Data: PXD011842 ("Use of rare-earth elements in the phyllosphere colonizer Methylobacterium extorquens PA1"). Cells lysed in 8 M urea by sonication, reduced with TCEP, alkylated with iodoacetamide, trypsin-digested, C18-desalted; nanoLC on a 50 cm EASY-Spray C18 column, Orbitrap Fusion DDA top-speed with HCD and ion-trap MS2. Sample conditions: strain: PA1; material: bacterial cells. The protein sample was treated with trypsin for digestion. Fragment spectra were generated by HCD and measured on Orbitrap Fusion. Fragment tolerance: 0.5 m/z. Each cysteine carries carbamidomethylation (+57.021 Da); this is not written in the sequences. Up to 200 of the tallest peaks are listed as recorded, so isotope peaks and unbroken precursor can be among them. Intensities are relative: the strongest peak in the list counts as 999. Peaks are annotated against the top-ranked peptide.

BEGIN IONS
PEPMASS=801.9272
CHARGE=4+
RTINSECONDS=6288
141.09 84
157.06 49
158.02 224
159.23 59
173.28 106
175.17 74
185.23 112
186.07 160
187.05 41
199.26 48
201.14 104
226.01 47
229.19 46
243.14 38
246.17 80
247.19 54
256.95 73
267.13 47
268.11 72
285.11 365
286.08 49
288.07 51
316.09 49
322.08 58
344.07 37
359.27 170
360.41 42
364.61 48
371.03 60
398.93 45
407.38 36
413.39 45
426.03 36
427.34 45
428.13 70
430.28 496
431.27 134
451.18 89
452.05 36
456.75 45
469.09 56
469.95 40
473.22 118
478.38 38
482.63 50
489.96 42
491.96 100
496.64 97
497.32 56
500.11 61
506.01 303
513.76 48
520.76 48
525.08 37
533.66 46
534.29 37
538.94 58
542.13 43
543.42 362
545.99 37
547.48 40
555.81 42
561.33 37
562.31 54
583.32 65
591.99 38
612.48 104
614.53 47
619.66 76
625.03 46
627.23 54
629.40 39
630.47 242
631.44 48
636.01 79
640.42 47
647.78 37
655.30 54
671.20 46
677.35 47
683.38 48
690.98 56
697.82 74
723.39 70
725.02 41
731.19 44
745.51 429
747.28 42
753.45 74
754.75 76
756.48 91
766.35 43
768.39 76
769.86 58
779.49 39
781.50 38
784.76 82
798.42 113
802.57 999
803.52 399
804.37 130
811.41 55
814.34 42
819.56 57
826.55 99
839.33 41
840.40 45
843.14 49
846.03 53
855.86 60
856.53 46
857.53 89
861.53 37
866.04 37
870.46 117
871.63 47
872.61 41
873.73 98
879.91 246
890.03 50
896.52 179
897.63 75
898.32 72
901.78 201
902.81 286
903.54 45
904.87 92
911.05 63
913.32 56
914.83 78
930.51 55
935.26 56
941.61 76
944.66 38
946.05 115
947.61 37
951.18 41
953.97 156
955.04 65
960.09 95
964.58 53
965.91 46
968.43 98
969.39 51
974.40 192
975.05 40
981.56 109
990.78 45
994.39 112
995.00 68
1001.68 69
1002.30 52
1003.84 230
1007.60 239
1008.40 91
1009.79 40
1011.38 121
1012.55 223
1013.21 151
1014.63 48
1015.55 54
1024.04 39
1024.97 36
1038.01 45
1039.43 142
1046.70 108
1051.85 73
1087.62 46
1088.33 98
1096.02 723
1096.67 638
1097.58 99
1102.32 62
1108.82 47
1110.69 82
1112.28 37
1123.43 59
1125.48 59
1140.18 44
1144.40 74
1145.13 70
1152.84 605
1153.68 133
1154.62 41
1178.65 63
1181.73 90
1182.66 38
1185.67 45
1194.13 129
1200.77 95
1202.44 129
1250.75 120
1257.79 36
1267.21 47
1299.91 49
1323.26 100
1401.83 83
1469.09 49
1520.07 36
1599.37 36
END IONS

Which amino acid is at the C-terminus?
Arginine, i.e. R.

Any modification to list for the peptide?
No, nothing to report.

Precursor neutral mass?
A neutral mass of 3203.680 Da follows from (m/z − 1.00728) × 4.

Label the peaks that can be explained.
175.17	y1 +R
246.17	y2 +A
359.27	y3 +L
430.28	y4 +A
543.42	y5 +L
630.47	y6 +S
745.51	y7 +D
1014.63	y10 +IVG
1200.77	y12 +AD
1299.91	y13 +V
769.86	y15 2+ +HT
843.14	y16 2+ +F
1012.55	y19 2+ +PEI
1112.28	y21 2+ +QA
879.91	y24 3+ +HNY
974.40	y27 3+ +VLA
1007.60	y28 3+ +V
186.07	b2 +NA
285.11	b3 +V
497.32	b5 +VL
819.56	b8 +AHN
491.96	b9 2+ +Y
1110.69	b10 +Q
1181.73	b11 +A
902.81	b16 2+
953.97	b17 2+ +T
1096.02	b20 2+ +VAD
1152.84	b21 2+ +I
1202.44	b22 2+ +V
612.48	y6-H2O
268.11	b3-NH3
158.02	a2
1250.75	y23 2+ or a12
360.41	y3 iso1
431.27	y4 iso1
631.44	y6 iso1

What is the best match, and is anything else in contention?
#1 NAVVLAHNYQAPEIFHTVADIVGDSLALAR (99%)